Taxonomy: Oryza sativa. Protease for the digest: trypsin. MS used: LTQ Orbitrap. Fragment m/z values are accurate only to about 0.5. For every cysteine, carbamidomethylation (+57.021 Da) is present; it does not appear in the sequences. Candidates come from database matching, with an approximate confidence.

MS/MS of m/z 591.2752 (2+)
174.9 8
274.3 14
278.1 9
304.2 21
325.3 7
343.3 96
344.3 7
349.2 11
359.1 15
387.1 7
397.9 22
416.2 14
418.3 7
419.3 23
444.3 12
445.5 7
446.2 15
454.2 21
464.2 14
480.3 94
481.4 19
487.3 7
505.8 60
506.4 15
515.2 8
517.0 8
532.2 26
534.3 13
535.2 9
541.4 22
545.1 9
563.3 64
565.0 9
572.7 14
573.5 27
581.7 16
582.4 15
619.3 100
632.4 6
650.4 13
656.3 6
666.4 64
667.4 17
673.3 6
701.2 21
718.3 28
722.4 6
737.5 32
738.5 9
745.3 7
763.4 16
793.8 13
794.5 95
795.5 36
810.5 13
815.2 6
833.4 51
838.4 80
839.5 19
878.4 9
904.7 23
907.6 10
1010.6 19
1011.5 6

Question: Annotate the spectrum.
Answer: [(174.9, "y1 +R"), (304.2, "y2 +E"), (419.3, "y3 +D"), (532.2, "y4 +L"), (619.3, "y5 +S"), (718.3, "y6 +V"), (833.4, "y7 +D"), (904.7, "y8 +A"), (534.3, "y9^2+ +Y"), (278.1, "b3 +GGY"), (349.2, "b4 +A"), (464.2, "b5 +D"), (563.3, "b6 +V"), (650.4, "b7 +S"), (763.4, "b8 +L"), (878.4, "b9 +D"), (515.2, "y4-NH3"), (815.2, "y7-H2O"), (446.2, "b5-H2O"), (632.4, "b7-H2O"), (745.3, "b8-H2O"), (582.4, "precursor-H2O^2+")]

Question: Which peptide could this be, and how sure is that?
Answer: GGYADVSLDER
P(correct): 99%

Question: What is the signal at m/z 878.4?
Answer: At m/z 878.4: b9, corresponding to the first 9 residues (GGYADVSLD), charge 1+.

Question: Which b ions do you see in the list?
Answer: b3, b4, b5, b6, b7, b8 and b9.